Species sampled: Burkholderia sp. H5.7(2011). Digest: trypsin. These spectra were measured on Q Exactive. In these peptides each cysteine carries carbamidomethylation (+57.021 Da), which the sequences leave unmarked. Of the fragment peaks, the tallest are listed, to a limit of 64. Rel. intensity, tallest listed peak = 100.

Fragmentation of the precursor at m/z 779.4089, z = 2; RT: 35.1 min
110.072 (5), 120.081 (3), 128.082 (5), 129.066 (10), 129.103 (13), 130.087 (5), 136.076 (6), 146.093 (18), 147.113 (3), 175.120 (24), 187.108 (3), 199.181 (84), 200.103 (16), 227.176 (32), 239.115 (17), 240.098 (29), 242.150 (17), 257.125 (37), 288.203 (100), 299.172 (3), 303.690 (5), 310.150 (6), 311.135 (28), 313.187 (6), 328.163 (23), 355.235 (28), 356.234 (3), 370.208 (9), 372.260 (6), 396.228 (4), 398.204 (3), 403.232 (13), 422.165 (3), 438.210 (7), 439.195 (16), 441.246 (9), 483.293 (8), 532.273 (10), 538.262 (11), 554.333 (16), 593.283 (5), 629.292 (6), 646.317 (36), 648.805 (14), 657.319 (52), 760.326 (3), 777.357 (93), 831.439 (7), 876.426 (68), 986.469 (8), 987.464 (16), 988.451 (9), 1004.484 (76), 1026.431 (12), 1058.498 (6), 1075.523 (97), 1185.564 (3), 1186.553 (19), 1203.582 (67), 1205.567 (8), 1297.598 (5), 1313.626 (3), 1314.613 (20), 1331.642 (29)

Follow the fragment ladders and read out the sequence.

The precursor m/z of 779.4089 at charge 2+ translates to a neutral mass of 1556.803 Da.

y series | from C-terminus | start H2O + H+ (19.018):
y1 175.120: +156.102 = R
y2 288.203: +113.083 = L/I
y3 403.232: +115.029 = D
y4 532.273: +129.041 = E
y5 646.317: +114.044 = N
y6 777.357: +131.040 = M
y7 876.426: +99.069 = V
y8 1004.484: +128.058 = Q
y9 1075.523: +71.039 = A
y10 1203.582: +128.059 = Q
y11 1331.642: +128.060 = Q
From the last y ion up to MH+: 226.17 = possibly L/I + L/I

The b-ion series, read from the N-terminus, with a start of 1.007 (one proton):
b2 227.176: +226.169 = possibly L/I + L/I
b3 355.235: +128.059 = Q
b4 483.293: +128.058 = Q
b5 554.333: +71.040 = A

The steps fix [226.169 Da]QQAQVMNEDLR, where a mass stands for residues that they leave open. Each L may be isoleucine.

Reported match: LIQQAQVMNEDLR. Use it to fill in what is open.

The gap of 226.169 is LI, calculated 226.168.
Calculated mass 1556.798 Da; observed 1556.803 Da.

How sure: 99%
Fragment matches: y1 at 175.120, a2 at 199.181, internal-QA at 200.103, b2 at 227.176, internal-IQ at 242.150, internal-QQ at 257.125, y2 at 288.203, internal-AQV at 299.172, internal-QQA at 328.163, b3 at 355.235, internal-IQQ at 370.208, y3 at 403.232, internal-IQQA at 441.246, b4 at 483.293, y4 at 532.273, y9 2+ at 538.262, b5 at 554.333, y10-H2O 2+ at 593.283, y5-NH3 at 629.292, y5 at 646.317, y11-H2O 2+ at 657.319, y6-NH3 at 760.326, y6 at 777.357, y7 at 876.426, y8-H2O at 986.469, y8-NH3 at 987.464, y8 at 1004.484, y9-NH3 at 1058.498, y9 at 1075.523, y10-H2O at 1185.564, y10-NH3 at 1186.553, y10 at 1203.582, y11-H2O at 1313.626, y11-NH3 at 1314.613, y11 at 1331.642